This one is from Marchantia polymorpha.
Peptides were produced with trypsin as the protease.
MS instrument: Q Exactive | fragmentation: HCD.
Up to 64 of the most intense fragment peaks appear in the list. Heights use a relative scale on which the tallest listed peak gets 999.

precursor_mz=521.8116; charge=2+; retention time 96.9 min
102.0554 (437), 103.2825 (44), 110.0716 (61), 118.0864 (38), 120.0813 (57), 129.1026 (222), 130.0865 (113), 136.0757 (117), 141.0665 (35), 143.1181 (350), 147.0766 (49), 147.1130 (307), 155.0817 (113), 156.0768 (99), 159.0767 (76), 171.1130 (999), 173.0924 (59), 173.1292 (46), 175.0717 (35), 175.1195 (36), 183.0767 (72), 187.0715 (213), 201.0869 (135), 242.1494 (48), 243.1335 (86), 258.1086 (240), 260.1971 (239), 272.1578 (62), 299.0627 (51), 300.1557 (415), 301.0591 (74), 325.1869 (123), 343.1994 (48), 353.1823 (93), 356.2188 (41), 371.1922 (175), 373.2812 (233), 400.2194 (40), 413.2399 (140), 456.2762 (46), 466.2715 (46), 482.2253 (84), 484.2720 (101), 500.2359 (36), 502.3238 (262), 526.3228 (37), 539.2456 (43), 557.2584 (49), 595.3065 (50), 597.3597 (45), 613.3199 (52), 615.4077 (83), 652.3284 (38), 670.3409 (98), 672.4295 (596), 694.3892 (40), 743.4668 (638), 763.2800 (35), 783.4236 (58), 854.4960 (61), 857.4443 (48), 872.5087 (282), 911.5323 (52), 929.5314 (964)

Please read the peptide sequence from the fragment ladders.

Neutral mass 1041.609 Da (precursor m/z 521.8116, 2+).

y ladder, read from the C-terminal end, beginning with water plus a proton (19.018):
y1 147.1130: +128.0952 = K
y2 260.1971: +113.0841 = L/I
y3 373.2812: +113.0841 = L/I
y4 502.3238: +129.0426 = E
y5 615.4077: +113.0839 = L/I
y6 672.4295: +57.0218 = G
y7 743.4668: +71.0373 = A
y8 872.5087: +129.0419 = E
y9 929.5314: +57.0227 = G
End of the y ladder to MH+: 113.08 = L/I

Take a proton (1.007) as the start and read the b series from the N-terminus:
b2 171.1130: +170.1057 = a mass that would fit A + V, or G + L/I
b3 300.1557: +129.0427 = E
b4 371.1922: +71.0365 = A
b ion 670.3409: +299.1487 = a mass that would fit L/I + W
b ion 783.4236: +113.0827 = L/I
Whole peptide (MH+, less water) minus the last b ion: 241.18 = a mass that would fit K + L/I

Matched to LGEAGLELLK, 1041.607 Da calc. These steps cannot tell L from I.

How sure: 0.99
Peak identities: {"171.1130": "b2", "929.5314": "y9", "743.4668": "y7", "672.4295": "y6", "102.0554": "Imm-E", "300.1557": "b3", "143.1181": "a2", "147.1130": "y1", "872.5087": "y8", "502.3238": "y4", "258.1086": "GEA internal", "260.1971": "y2", "373.2812": "y3", "129.1026": "y1-H2O", "187.0715": "GE internal", "371.1922": "b4", "413.2399": "GLEL internal", "201.0869": "EA internal", "130.0865": "y1-NH3", "670.3409": "b7", "353.1823": "b4-H2O", "243.1335": "LE internal", "615.4077": "y5", "159.0767": "GE-CO internal", "183.0767": "EA-H2O internal", "272.1578": "a3", "854.4960": "y8-H2O", "173.0924": "EA-CO internal", "783.4236": "b8", "242.1494": "AGL internal", "343.1994": "a4", "356.2188": "LEL internal", "652.3284": "b7-H2O"}